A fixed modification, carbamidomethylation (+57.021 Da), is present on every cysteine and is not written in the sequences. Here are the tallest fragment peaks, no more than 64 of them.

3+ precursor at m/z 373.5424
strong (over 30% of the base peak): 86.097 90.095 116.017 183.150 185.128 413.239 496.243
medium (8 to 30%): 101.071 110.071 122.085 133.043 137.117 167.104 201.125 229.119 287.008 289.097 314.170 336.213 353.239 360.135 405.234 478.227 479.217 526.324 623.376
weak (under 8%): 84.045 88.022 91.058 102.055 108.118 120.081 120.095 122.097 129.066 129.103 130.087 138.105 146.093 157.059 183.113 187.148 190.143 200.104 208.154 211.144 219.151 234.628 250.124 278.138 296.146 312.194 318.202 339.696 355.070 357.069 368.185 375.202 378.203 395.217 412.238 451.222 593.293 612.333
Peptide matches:
* K[Label:13C(6)15N(2)]AQCPIVER[Label:13C(6)15N(4)]: 0.99
Elemental formula: C34[13C]12H81N9[15N]6O14S
Share of listed intensity explained: 61%
Organism: Homo sapiens
Stretches of unproven order: K1-A2
What each peak is:
immonium E-H2O: 84.045
immonium L/I: 86.097
immonium Q: 101.071
immonium E: 102.055
immonium C(cam): 133.043
int(PI-CO): 183.150
y1: 185.128
b2-H2O: 190.143
int(AQ): 200.104
int(VE-CO): 201.125
b2: 208.154
int(PI): 211.144
int(VE): 229.119
int(QC): 289.097
y5(2+): 312.194
y2: 314.170
b3-H2O: 318.202
b3: 336.213
int(AQC): 360.135
y3: 413.239
b4-NH3: 479.217
b4: 496.243
y4: 526.324
b5: 593.293
y5: 623.376

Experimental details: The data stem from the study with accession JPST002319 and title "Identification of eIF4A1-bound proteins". Species sampled: Homo sapiens. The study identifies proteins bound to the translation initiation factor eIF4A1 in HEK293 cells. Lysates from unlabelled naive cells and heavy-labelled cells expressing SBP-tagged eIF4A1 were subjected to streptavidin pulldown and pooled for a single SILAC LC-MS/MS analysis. Sample conditions: strain: HEK293; material: cells; extract: streptavidin pulldown; silac mix: light naive cells vs heavy SBP-tagged eIF4A1-expressing cells. The enzyme used for digestion was trypsin. Analysis was carried out on Q Exactive.